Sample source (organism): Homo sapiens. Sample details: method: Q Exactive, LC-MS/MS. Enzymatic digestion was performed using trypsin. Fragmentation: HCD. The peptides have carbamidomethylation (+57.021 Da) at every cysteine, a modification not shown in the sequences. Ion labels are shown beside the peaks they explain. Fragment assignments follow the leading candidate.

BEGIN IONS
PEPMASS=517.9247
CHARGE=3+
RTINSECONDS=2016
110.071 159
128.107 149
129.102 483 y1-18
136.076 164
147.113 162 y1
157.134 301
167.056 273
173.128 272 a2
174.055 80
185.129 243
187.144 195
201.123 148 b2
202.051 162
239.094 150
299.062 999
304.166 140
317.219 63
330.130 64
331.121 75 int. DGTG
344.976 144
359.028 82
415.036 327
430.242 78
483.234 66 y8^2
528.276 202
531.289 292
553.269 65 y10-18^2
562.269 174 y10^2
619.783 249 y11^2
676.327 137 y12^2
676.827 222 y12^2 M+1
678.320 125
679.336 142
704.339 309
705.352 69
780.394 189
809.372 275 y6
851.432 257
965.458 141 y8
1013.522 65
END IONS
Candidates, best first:
  VTIDGTGVSCRVCK 90%
Precursor mass error: -1.4 ppm
Explained intensity: 31%
Bonds covered: 6 of 13
Stretches of unproven order: V1-T2, G5-T6, G7-V8, S9-C13